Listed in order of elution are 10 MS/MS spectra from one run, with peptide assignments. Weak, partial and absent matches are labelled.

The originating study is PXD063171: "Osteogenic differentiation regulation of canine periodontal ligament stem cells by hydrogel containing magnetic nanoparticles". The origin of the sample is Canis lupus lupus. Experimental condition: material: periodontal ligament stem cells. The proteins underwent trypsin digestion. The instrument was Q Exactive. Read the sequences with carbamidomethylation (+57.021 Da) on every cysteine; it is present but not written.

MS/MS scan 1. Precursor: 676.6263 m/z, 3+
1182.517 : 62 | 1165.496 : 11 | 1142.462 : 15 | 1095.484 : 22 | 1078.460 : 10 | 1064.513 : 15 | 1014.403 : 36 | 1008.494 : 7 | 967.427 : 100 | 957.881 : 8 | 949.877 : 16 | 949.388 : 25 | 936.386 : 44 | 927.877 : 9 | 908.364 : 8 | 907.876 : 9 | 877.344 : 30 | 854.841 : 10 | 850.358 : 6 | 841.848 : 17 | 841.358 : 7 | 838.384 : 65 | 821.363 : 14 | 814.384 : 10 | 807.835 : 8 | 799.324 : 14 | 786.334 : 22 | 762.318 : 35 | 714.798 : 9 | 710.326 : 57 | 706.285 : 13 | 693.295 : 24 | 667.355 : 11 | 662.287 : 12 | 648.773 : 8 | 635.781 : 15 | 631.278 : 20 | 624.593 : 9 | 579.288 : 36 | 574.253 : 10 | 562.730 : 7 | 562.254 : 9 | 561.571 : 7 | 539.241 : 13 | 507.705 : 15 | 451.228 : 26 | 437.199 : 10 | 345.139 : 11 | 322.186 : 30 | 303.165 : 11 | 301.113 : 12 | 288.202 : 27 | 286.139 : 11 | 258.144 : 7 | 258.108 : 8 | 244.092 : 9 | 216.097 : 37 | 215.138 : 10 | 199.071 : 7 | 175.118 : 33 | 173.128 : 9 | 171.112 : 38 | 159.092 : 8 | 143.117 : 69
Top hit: (carb)-IGDQWDKQHDMGHMMR - 75%; else anything else - 25%
Neutral mass: 2026.857 Da
Peak labels:
1182.517 : 62 (?) | 1165.496 : 11 (?) | 1142.462 : 15 (y9) | 1095.484 : 22 (?) | 1078.460 : 10 (?) | 1064.513 : 15 (?) | 1014.403 : 36 (y8) | 1008.494 : 7 (?) | 967.427 : 100 (?) | 957.881 : 8 (?) | 949.877 : 16 (?) | 949.388 : 25 (?) | 936.386 : 44 (y15++) | 927.877 : 9 (y15-NH3++) | 908.364 : 8 (?) | 907.876 : 9 (y14++) | 877.344 : 30 (y7) | 854.841 : 10 (?) | 850.358 : 6 (y13++) | 841.848 : 17 (y13-NH3++) | 841.358 : 7 (y13-H2O++) | 838.384 : 65 (?) | 821.363 : 14 (?) | 814.384 : 10 (?) | 807.835 : 8 (?) | 799.324 : 14 (?) | 786.334 : 22 (y12++) | 762.318 : 35 (y6) | 714.798 : 9 (?) | 710.326 : 57 (?) | 706.285 : 13 (?) | 693.295 : 24 (y11++) | 667.355 : 11 (?) | 662.287 : 12 (?) | 648.773 : 8 (?) | 635.781 : 15 (y10++) | 631.278 : 20 (y5) | 624.593 : 9 (y15+++) | 579.288 : 36 (?) | 574.253 : 10 (y4) | 562.730 : 7 (y9-H2O++) | 562.254 : 9 (?) | 561.571 : 7 (?) | 539.241 : 13 (?) | 507.705 : 15 (y8++) | 451.228 : 26 (?) | 437.199 : 10 (y3) | 345.139 : 11 (?) | 322.186 : 30 (?) | 303.165 : 11 (?) | 301.113 : 12 (internal GDQ) | 288.202 : 27 (?) | 286.139 : 11 (?) | 258.144 : 7 (?) | 258.108 : 8 (?) | 244.092 : 9 (?) | 216.097 : 37 (?) | 215.138 : 10 (?) | 199.071 : 7 (?) | 175.118 : 33 (y1) | 173.128 : 9 (?) | 171.112 : 38 (?) | 159.092 : 8 (Imm-W) | 143.117 : 69 (?)

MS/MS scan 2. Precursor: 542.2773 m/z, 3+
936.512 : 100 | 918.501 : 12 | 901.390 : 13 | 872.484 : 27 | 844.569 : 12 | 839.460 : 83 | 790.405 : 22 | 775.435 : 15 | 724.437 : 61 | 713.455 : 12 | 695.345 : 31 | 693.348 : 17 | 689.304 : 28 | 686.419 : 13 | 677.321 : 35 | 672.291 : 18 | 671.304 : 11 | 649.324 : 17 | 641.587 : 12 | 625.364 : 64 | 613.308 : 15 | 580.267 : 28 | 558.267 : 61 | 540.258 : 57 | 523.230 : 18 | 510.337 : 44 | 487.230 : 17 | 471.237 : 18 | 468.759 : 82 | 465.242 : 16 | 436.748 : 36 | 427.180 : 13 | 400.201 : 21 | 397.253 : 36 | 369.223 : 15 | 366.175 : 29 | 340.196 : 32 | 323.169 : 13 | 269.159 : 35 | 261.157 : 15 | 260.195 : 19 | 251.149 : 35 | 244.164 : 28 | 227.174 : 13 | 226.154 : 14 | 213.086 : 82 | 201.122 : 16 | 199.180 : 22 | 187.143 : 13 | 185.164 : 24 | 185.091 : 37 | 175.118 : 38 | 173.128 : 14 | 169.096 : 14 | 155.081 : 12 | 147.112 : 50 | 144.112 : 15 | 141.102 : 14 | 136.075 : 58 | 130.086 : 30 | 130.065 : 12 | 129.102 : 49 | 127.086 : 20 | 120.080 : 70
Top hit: (carb)-APKMSMPDVDLHLK - 85%; else anything else - 15%
Molecular formula: C70H117N19O21S2
Calculated monoisotopic mass: 1623.8113 Da
Explained intensity: 59%
Bond coverage: 11 of 13
Neutral mass: 1623.810 Da
Residues whose order the peaks leave open: A1-K3
Peak labels:
936.512 : 100 (y8) | 918.501 : 12 (y8-H2O) | 901.390 : 13 (b8) | 872.484 : 27 (?) | 844.569 : 12 (?) | 839.460 : 83 (y7) | 790.405 : 22 (?) | 775.435 : 15 (?) | 724.437 : 61 (y6) | 713.455 : 12 (?) | 695.345 : 31 (?) | 693.348 : 17 (?) | 689.304 : 28 (b6) | 686.419 : 13 (?) | 677.321 : 35 (internal PDVDLH) | 672.291 : 18 (?) | 671.304 : 11 (b6-H2O) | 649.324 : 17 (?) | 641.587 : 12 (?) | 625.364 : 64 (y5) | 613.308 : 15 (?) | 580.267 : 28 (?) | 558.267 : 61 (b5) | 540.258 : 57 (b5-H2O) | 523.230 : 18 (?) | 510.337 : 44 (y4) | 487.230 : 17 (?) | 471.237 : 18 (b4) | 468.759 : 82 (y8++) | 465.242 : 16 (internal VDLH) | 436.748 : 36 (?) | 427.180 : 13 (internal PDVD) | 400.201 : 21 (?) | 397.253 : 36 (y3) | 369.223 : 15 (?) | 366.175 : 29 (internal DLH) | 340.196 : 32 (b3) | 323.169 : 13 (b3-NH3) | 269.159 : 35 (?) | 261.157 : 15 (?) | 260.195 : 19 (y2) | 251.149 : 35 (internal LH) | 244.164 : 28 (?) | 227.174 : 13 (?) | 226.154 : 14 (internal PK) | 213.086 : 82 (internal PD) | 201.122 : 16 (?) | 199.180 : 22 (?) | 187.143 : 13 (?) | 185.164 : 24 (?) | 185.091 : 37 (internal PD-CO) | 175.118 : 38 (?) | 173.128 : 14 (?) | 169.096 : 14 (?) | 155.081 : 12 (?) | 147.112 : 50 (y1) | 144.112 : 15 (?) | 141.102 : 14 (?) | 136.075 : 58 (?) | 130.086 : 30 (y1-NH3) | 130.065 : 12 (?) | 129.102 : 49 (y1-H2O) | 127.086 : 20 (?) | 120.080 : 70 (?)

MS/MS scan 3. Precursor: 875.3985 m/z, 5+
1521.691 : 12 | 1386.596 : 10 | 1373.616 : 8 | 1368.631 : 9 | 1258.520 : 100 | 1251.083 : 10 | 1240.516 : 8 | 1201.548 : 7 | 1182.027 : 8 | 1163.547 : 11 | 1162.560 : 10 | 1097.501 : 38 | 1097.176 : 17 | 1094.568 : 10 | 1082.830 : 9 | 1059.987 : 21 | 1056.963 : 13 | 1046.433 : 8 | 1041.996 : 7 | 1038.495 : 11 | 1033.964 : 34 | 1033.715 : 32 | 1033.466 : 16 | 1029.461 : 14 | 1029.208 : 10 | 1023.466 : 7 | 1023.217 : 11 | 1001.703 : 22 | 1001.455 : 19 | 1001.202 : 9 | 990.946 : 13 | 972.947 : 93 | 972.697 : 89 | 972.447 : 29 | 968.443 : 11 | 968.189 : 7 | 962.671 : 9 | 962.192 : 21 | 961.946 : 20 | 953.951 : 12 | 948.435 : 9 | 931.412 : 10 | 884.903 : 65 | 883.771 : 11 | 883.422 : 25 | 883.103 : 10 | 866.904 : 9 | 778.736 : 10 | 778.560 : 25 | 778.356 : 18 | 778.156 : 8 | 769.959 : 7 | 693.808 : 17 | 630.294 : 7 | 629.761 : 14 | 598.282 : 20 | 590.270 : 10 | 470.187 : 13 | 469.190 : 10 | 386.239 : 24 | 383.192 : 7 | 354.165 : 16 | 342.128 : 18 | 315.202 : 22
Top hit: EIEDPEDQK(carb)PEDWDERPKIPDPDAVKPDDWDEDAPAK - 20%; else EIEDPEDQKPEDWDERPK(carb)IPDPDAVKPDDWDEDAPAK - 15%; else anything else - 65%
Localization is not certain.
Neutral mass: 4371.956 Da
Peak labels (best match):
1521.691 : 12 (?) | 1386.596 : 10 (?) | 1373.616 : 8 (?) | 1368.631 : 9 (?) | 1258.520 : 100 (y11) | 1251.083 : 10 (?) | 1240.516 : 8 (y11-H2O) | 1201.548 : 7 (?) | 1182.027 : 8 (?) | 1163.547 : 11 (?) | 1162.560 : 10 (?) | 1097.501 : 38 (?) | 1097.176 : 17 (?) | 1094.568 : 10 (?) | 1082.830 : 9 (y28+++) | 1059.987 : 21 (?) | 1056.963 : 13 (?) | 1046.433 : 8 (y9) | 1041.996 : 7 (?) | 1038.495 : 11 (?) | 1033.964 : 34 (?) | 1033.715 : 32 (?) | 1033.466 : 16 (?) | 1029.461 : 14 (?) | 1029.208 : 10 (?) | 1023.466 : 7 (?) | 1023.217 : 11 (?) | 1001.703 : 22 (?) | 1001.455 : 19 (?) | 1001.202 : 9 (?) | 990.946 : 13 (y18++) | 972.947 : 93 (?) | 972.697 : 89 (?) | 972.447 : 29 (?) | 968.443 : 11 (?) | 968.189 : 7 (?) | 962.671 : 9 (?) | 962.192 : 21 (?) | 961.946 : 20 (?) | 953.951 : 12 (?) | 948.435 : 9 (?) | 931.412 : 10 (y8) | 884.903 : 65 (y16++) | 883.771 : 11 (?) | 883.422 : 25 (?) | 883.103 : 10 (?) | 866.904 : 9 (?) | 778.736 : 10 (?) | 778.560 : 25 (?) | 778.356 : 18 (?) | 778.156 : 8 (?) | 769.959 : 7 (?) | 693.808 : 17 (y12++) | 630.294 : 7 (?) | 629.761 : 14 (y11++) | 598.282 : 20 (?) | 590.270 : 10 (y16+++) | 470.187 : 13 (internal PEDQ) | 469.190 : 10 (b4-H2O) | 386.239 : 24 (y4) | 383.192 : 7 (internal PDAV) | 354.165 : 16 (b3-H2O) | 342.128 : 18 (internal EDP) | 315.202 : 22 (y3)

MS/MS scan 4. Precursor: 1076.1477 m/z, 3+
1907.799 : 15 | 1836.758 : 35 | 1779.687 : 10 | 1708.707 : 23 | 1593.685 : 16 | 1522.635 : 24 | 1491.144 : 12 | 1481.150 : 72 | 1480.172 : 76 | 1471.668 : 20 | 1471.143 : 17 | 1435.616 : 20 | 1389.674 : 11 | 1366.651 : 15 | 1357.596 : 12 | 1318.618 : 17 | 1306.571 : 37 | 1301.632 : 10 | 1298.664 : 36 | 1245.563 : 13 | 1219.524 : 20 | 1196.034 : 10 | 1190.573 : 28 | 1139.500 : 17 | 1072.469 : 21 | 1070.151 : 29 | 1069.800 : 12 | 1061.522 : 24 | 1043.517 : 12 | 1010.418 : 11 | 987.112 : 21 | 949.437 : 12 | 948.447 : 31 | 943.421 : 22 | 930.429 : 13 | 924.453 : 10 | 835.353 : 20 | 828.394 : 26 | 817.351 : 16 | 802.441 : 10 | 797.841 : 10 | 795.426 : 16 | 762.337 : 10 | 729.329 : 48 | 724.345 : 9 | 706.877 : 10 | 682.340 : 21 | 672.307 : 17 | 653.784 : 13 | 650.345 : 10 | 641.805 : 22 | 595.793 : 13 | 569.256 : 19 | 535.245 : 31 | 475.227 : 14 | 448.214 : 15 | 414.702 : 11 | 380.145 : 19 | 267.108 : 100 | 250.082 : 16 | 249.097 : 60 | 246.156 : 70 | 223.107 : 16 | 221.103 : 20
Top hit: EHPGGEEVLLEQAGADASESFEDVGHSSDAR isolated at M+1 - 99%
Molecular formula: C133H201N39O55
Calculated monoisotopic mass: 3224.4130 Da
Explained intensity: 72%
Bond coverage: 22 of 30
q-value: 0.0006
Neutral mass: 3225.421 Da (M+1 peak)
Residues whose order the peaks leave open: E1-H2, P3-E7, G14-A15, S28-D29, A30-R31
Peak labels:
1907.799 : 15 (y19) | 1836.758 : 35 (y18) | 1779.687 : 10 (?) | 1708.707 : 23 (y16) | 1593.685 : 16 (y15) | 1522.635 : 24 (y14) | 1491.144 : 12 (?) | 1481.150 : 72 (?) | 1480.172 : 76 (y29++) | 1471.668 : 20 (y29-NH3++) | 1471.143 : 17 (y29-H2O++) | 1435.616 : 20 (y13) | 1389.674 : 11 (b13) | 1366.651 : 15 (?) | 1357.596 : 12 (?) | 1318.618 : 17 (b12) | 1306.571 : 37 (y12) | 1301.632 : 10 (?) | 1298.664 : 36 (?) | 1245.563 : 13 (y24++) | 1219.524 : 20 (y11) | 1196.034 : 10 (y23++) | 1190.573 : 28 (b11) | 1139.500 : 17 (y22++) | 1072.469 : 21 (y10) | 1070.151 : 29 (p-NH3+++) | 1069.800 : 12 (p-H2O+++) | 1061.522 : 24 (b10) | 1043.517 : 12 (b10-H2O) | 1010.418 : 11 (?) | 987.112 : 21 (y29+++) | 949.437 : 12 (?) | 948.447 : 31 (b9) | 943.421 : 22 (y9) | 930.429 : 13 (b9-H2O) | 924.453 : 10 (?) | 835.353 : 20 (b8) | 828.394 : 26 (y8) | 817.351 : 16 (b8-H2O) | 802.441 : 10 (?) | 797.841 : 10 (?) | 795.426 : 16 (?) | 762.337 : 10 (?) | 729.329 : 48 (y7) | 724.345 : 9 (?) | 706.877 : 10 (?) | 682.340 : 21 (?) | 672.307 : 17 (y6) | 653.784 : 13 (y12++) | 650.345 : 10 (?) | 641.805 : 22 (?) | 595.793 : 13 (b11++) | 569.256 : 19 (internal PGGEEV) | 535.245 : 31 (y5) | 475.227 : 14 (?) | 448.214 : 15 (y4) | 414.702 : 11 (y8++) | 380.145 : 19 (?) | 267.108 : 100 (b2) | 250.082 : 16 (?) | 249.097 : 60 (b2-H2O) | 246.156 : 70 (y2) | 223.107 : 16 (?) | 221.103 : 20 (?)

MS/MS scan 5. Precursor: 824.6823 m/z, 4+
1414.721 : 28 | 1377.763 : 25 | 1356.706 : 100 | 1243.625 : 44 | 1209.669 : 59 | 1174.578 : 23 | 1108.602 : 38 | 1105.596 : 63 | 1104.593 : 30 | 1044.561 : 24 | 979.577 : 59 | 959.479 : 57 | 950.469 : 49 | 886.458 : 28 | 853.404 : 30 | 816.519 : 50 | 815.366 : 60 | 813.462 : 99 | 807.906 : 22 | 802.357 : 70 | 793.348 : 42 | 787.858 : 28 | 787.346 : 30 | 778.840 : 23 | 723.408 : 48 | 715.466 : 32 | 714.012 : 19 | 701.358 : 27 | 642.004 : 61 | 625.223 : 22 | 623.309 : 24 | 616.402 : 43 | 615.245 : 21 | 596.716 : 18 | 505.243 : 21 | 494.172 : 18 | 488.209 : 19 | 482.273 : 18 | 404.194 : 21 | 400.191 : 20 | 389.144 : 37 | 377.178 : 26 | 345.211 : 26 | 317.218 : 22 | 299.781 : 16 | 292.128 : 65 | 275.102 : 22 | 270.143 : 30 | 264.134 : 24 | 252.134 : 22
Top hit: QYNVGPSASQYPLRN(deam)LQPATEYTVSLVAVK isolated at M+1 - 50%; else QYNVGPSASQ(deam)YPLRNLQPATEYTVSLVAVK isolated at M+1 - 15%; else QYNVGPSASQYPLRNLQ(deam)PATEYTVSLVAVK isolated at M+1 - 15%; else QYN(deam)VGPSASQYPLRNLQPATEYTVSLVAVK isolated at M+1 - 10%; else anything else - 10%
Neutral mass: 3294.700 Da (M+1 peak)
Peak labels (best match):
1414.721 : 28 (?) | 1377.763 : 25 (y13) | 1356.706 : 100 (?) | 1243.625 : 44 (?) | 1209.669 : 59 (y11) | 1174.578 : 23 (?) | 1108.602 : 38 (?) | 1105.596 : 63 (?) | 1104.593 : 30 (?) | 1044.561 : 24 (?) | 979.577 : 59 (y9) | 959.479 : 57 (b17++) | 950.469 : 49 (b17-H2O++) | 886.458 : 28 (?) | 853.404 : 30 (?) | 816.519 : 50 (y8) | 815.366 : 60 (?) | 813.462 : 99 (?) | 807.906 : 22 (?) | 802.357 : 70 (?) | 793.348 : 42 (?) | 787.858 : 28 (?) | 787.346 : 30 (?) | 778.840 : 23 (?) | 723.408 : 48 (?) | 715.466 : 32 (y7) | 714.012 : 19 (?) | 701.358 : 27 (?) | 642.004 : 61 (?) | 625.223 : 22 (?) | 623.309 : 24 (?) | 616.402 : 43 (y6) | 615.245 : 21 (?) | 596.716 : 18 (?) | 505.243 : 21 (b4) | 494.172 : 18 (?) | 488.209 : 19 (b4-NH3) | 482.273 : 18 (internal PLRN(deam)) | 404.194 : 21 (?) | 400.191 : 20 (?) | 389.144 : 37 (b3-NH3) | 377.178 : 26 (?) | 345.211 : 26 (?) | 317.218 : 22 (y3) | 299.781 : 16 (?) | 292.128 : 65 (b2) | 275.102 : 22 (b2-NH3) | 270.143 : 30 (internal PAT) | 264.134 : 24 (a2) | 252.134 : 22 (internal PAT-H2O)

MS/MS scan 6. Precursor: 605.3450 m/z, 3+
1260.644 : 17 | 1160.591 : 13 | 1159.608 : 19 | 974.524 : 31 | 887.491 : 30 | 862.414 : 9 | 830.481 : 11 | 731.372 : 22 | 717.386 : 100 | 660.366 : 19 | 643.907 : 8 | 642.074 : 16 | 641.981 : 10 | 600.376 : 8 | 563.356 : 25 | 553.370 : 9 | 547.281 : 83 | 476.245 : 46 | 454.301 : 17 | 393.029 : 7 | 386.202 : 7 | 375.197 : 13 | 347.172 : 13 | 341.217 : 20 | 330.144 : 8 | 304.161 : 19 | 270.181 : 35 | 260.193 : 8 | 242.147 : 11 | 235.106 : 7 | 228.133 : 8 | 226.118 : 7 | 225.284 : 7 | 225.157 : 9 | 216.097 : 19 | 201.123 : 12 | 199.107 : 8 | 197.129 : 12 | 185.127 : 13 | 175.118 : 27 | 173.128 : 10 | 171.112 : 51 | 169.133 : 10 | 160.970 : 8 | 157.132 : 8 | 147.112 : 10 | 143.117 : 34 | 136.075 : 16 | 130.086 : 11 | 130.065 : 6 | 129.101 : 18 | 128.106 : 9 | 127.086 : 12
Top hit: GLVALVTGGASGLGLATAER isolated at M+1 - 99%
Molecular formula: C78H137N23O26
Calculated monoisotopic mass: 1812.0105 Da
Explained intensity: 67%
Bond coverage: 15 of 19
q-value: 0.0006
Organism: Canis lupus
Neutral mass: 1813.013 Da (M+1 peak)
Residues whose order the peaks leave open: G1-L2, G8-A10, G12-L13
Peak labels:
1260.644 : 17 (y14) | 1160.591 : 13 (?) | 1159.608 : 19 (y13) | 974.524 : 31 (y10) | 887.491 : 30 (y9) | 862.414 : 9 (?) | 830.481 : 11 (?) | 731.372 : 22 (?) | 717.386 : 100 (y7) | 660.366 : 19 (y6) | 643.907 : 8 (?) | 642.074 : 16 (?) | 641.981 : 10 (?) | 600.376 : 8 (?) | 563.356 : 25 (?) | 553.370 : 9 (b6) | 547.281 : 83 (y5) | 476.245 : 46 (y4) | 454.301 : 17 (b5) | 393.029 : 7 (?) | 386.202 : 7 (?) | 375.197 : 13 (y3) | 347.172 : 13 (?) | 341.217 : 20 (b4) | 330.144 : 8 (?) | 304.161 : 19 (y2) | 270.181 : 35 (b3) | 260.193 : 8 (?) | 242.147 : 11 (internal GLA) | 235.106 : 7 (?) | 228.133 : 8 (internal GLG) | 226.118 : 7 (?) | 225.284 : 7 (?) | 225.157 : 9 (?) | 216.097 : 19 (internal TGG) | 201.123 : 12 (internal VT) | 199.107 : 8 (?) | 197.129 : 12 (?) | 185.127 : 13 (internal AL) | 175.118 : 27 (y1) | 173.128 : 10 (internal VT-CO) | 171.112 : 51 (b2) | 169.133 : 10 (?) | 160.970 : 8 (?) | 157.132 : 8 (internal AL-CO) | 147.112 : 10 (?) | 143.117 : 34 (a2) | 136.075 : 16 (?) | 130.086 : 11 (?) | 130.065 : 6 (?) | 129.101 : 18 (?) | 128.106 : 9 (?) | 127.086 : 12 (?)

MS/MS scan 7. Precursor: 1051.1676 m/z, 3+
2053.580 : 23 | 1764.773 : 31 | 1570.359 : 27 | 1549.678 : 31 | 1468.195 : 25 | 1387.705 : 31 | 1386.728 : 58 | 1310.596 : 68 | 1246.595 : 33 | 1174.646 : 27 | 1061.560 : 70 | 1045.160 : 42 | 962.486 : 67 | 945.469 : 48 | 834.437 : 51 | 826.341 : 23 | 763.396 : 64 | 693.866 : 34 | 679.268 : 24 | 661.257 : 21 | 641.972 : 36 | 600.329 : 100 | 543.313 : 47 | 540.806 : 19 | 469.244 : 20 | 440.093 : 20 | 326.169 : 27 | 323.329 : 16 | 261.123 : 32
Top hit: ESPYMAFIHPAAGDYNPDLVQAYGPGLEK isolated at M+1 - 80%; else ESPYMAFIHPAAGDYN(deam)PDLVQAYGPGLEK - 10%
The 1 Da shift has two readings: isotope or deamidation.
Organism: Canis lupus
Neutral mass: 3150.481 Da (M+1 peak)
Peak labels (best match):
2053.580 : 23 (?) | 1764.773 : 31 (b16) | 1570.359 : 27 (?) | 1549.678 : 31 (?) | 1468.195 : 25 (?) | 1387.705 : 31 (?) | 1386.728 : 58 (y13) | 1310.596 : 68 (?) | 1246.595 : 33 (?) | 1174.646 : 27 (y11) | 1061.560 : 70 (y10) | 1045.160 : 42 (p-NH3+++) | 962.486 : 67 (y9) | 945.469 : 48 (y9-NH3) | 834.437 : 51 (y8) | 826.341 : 23 (b7) | 763.396 : 64 (y7) | 693.866 : 34 (y13++) | 679.268 : 24 (b6) | 661.257 : 21 (b6-H2O) | 641.972 : 36 (?) | 600.329 : 100 (y6) | 543.313 : 47 (y5) | 540.806 : 19 (?) | 469.244 : 20 (?) | 440.093 : 20 (?) | 326.169 : 27 (internal PDL) | 323.329 : 16 (?) | 261.123 : 32 (internal PY)

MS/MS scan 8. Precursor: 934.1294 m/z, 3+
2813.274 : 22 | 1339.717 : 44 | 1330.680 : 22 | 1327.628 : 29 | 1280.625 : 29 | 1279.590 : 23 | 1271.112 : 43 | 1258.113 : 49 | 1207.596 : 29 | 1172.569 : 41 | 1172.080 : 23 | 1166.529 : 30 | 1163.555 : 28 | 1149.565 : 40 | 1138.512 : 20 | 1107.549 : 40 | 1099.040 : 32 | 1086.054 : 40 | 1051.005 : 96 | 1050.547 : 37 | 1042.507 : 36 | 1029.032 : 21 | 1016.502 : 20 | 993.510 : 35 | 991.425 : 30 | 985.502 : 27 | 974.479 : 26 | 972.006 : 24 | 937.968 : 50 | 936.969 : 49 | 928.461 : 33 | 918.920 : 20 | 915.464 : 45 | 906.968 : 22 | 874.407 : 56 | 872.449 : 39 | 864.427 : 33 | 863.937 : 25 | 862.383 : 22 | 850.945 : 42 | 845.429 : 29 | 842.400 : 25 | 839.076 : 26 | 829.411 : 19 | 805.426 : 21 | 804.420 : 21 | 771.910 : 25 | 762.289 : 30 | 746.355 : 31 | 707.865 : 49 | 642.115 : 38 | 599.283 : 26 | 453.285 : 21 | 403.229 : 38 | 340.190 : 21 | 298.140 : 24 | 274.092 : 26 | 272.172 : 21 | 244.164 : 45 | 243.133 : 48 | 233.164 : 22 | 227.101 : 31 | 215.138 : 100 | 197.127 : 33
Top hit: no reliable match
Neutral mass: 2799.366 Da

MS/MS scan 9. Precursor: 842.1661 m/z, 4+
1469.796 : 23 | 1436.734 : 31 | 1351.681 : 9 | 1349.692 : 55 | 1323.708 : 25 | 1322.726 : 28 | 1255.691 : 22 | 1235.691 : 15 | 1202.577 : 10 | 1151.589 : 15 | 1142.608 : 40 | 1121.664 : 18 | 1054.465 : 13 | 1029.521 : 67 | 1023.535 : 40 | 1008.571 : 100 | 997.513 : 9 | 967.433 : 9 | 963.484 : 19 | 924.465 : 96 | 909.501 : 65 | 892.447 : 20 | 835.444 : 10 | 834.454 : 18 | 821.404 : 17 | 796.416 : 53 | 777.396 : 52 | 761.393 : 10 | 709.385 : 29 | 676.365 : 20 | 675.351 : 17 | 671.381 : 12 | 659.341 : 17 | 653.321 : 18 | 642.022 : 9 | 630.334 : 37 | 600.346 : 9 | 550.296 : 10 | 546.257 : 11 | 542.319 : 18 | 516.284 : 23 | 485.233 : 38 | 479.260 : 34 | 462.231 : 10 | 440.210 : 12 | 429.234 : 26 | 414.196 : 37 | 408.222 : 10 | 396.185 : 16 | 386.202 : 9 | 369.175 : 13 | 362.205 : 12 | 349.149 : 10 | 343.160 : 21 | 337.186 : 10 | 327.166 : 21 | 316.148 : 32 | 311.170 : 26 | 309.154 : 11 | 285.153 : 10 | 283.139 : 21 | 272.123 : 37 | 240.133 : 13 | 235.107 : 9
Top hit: AEAAAAPAPAAAPGQMSFTFASPTQVFFNGANVR - 90%
Molecular formula: C151H225N41O45S
Calculated monoisotopic mass: 3364.6299 Da
Explained intensity: 48%
Bond coverage: 16 of 33
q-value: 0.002
Organism: Canis lupus
Neutral mass: 3364.635 Da
Residues whose order the peaks leave open: A1-A3, P7-A8, P9-A10, P13-A21, P23-T24, G30-R34
Peak labels:
1469.796 : 23 (?) | 1436.734 : 31 (y13) | 1351.681 : 9 (?) | 1349.692 : 55 (y12) | 1323.708 : 25 (?) | 1322.726 : 28 (?) | 1255.691 : 22 (?) | 1235.691 : 15 (?) | 1202.577 : 10 (?) | 1151.589 : 15 (y10) | 1142.608 : 40 (?) | 1121.664 : 18 (?) | 1054.465 : 13 (?) | 1029.521 : 67 (?) | 1023.535 : 40 (y9) | 1008.571 : 100 (?) | 997.513 : 9 (?) | 967.433 : 9 (?) | 963.484 : 19 (b12) | 924.465 : 96 (y8) | 909.501 : 65 (?) | 892.447 : 20 (b11) | 835.444 : 10 (?) | 834.454 : 18 (?) | 821.404 : 17 (b10) | 796.416 : 53 (?) | 777.396 : 52 (y7) | 761.393 : 10 (?) | 709.385 : 29 (?) | 676.365 : 20 (?) | 675.351 : 17 (y12++) | 671.381 : 12 (?) | 659.341 : 17 (?) | 653.321 : 18 (b8) | 642.022 : 9 (?) | 630.334 : 37 (y6) | 600.346 : 9 (?) | 550.296 : 10 (?) | 546.257 : 11 (?) | 542.319 : 18 (?) | 516.284 : 23 (y5) | 485.233 : 38 (b6) | 479.260 : 34 (internal PAPAAA) | 462.231 : 10 (?) | 440.210 : 12 (?) | 429.234 : 26 (?) | 414.196 : 37 (b5) | 408.222 : 10 (internal PAPAA) | 396.185 : 16 (b5-H2O) | 386.202 : 9 (a5) | 369.175 : 13 (?) | 362.205 : 12 (?) | 349.149 : 10 (?) | 343.160 : 21 (b4) | 337.186 : 10 (internal APAP) | 327.166 : 21 (internal PTQ) | 316.148 : 32 (?) | 311.170 : 26 (internal AAAP) | 309.154 : 11 (internal PTQ-H2O) | 285.153 : 10 (internal ANV) | 283.139 : 21 (internal PGQ) | 272.123 : 37 (b3) | 240.133 : 13 (internal AAP) | 235.107 : 9 (?)

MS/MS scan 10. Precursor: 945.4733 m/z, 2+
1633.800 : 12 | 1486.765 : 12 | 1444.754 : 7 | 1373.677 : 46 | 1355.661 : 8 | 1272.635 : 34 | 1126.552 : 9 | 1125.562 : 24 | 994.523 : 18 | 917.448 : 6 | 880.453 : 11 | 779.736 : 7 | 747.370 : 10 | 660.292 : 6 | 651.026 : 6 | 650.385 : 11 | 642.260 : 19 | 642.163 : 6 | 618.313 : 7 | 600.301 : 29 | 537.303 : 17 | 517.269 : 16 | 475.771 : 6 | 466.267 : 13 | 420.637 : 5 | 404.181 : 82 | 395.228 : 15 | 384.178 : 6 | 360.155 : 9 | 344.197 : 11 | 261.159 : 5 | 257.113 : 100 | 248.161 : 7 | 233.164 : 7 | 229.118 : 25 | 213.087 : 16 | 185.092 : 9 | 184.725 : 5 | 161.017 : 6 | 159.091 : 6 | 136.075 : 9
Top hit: (+26)-TEFLTFMNTELAAFTK - 85%; else anything else - 15%
Calculated monoisotopic mass: 1888.9281 Da
Explained intensity: 73%
Bond coverage: 11 of 15
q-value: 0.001
Neutral mass: 1888.932 Da
Residues whose order the peaks leave open: T1-E2, N8-E10, T15-K16
Peak labels:
1633.800 : 12 (?) | 1486.765 : 12 (y13) | 1444.754 : 7 (?) | 1373.677 : 46 (y12) | 1355.661 : 8 (y12-H2O) | 1272.635 : 34 (y11) | 1126.552 : 9 (?) | 1125.562 : 24 (y10) | 994.523 : 18 (y9) | 917.448 : 6 (?) | 880.453 : 11 (?) | 779.736 : 7 (?) | 747.370 : 10 (b6-H2O) | 660.292 : 6 (?) | 651.026 : 6 (?) | 650.385 : 11 (y6) | 642.260 : 19 (?) | 642.163 : 6 (?) | 618.313 : 7 (b5) | 600.301 : 29 (b5-H2O) | 537.303 : 17 (y5) | 517.269 : 16 (b4) | 475.771 : 6 (?) | 466.267 : 13 (y4) | 420.637 : 5 (?) | 404.181 : 82 (b3) | 395.228 : 15 (y3) | 384.178 : 6 (?) | 360.155 : 9 (?) | 344.197 : 11 (?) | 261.159 : 5 (internal FL) | 257.113 : 100 (b2) | 248.161 : 7 (y2) | 233.164 : 7 (internal FL-CO) | 229.118 : 25 (a2) | 213.087 : 16 (?) | 185.092 : 9 (?) | 184.725 : 5 (?) | 161.017 : 6 (?) | 159.091 : 6 (?) | 136.075 : 9 (?)